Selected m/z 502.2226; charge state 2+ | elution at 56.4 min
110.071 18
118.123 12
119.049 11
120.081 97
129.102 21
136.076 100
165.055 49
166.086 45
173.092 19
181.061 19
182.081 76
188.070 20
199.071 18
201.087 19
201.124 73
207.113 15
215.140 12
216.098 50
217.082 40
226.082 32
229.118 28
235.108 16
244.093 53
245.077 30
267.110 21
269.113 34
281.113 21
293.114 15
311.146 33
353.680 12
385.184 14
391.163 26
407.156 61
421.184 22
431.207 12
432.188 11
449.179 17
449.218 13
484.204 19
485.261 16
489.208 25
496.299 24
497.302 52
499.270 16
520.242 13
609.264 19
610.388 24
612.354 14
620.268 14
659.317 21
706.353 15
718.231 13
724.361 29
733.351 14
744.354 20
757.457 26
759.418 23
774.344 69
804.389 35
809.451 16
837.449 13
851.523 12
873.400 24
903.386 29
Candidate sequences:
- NEYLSQSY (very high)
Molecular formula: C44H62N10O17 | Theoretical neutral mass: 1002.4294 Da | Precursor error: +1.2 ppm | Explained intensity: 25% | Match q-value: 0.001 | From protein: Ras GTPase-activating-like protein IQGAP1 (IQGAP1, P46940) | Position in protein: 1252-1259 | Organism: Homo sapiens | Observed mass: 1002.431 Da | Order not fixed by the main ion series: N1-E2, S5-Q6
Assignments: immonium Y = 136.076 | y1 = 182.081 | a2 = 216.098 | b2-H2O = 226.082 | b2 = 244.093 | y2 = 269.113 | b3 = 407.156 | y4 = 484.204 | b4 = 520.242

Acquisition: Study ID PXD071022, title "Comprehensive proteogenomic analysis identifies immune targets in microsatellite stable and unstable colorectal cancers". Organism(s): Homo sapiens. Experimental condition: material: primary tumor tissue (large intestine); clinical group: colorectal adenocarcinoma; extract: HLA class I peptides (W6/32 immunoprecipitation). Keep in mind that nobody digested this sample with a protease before measuring it. Instrument for these spectra: Orbitrap Ascend.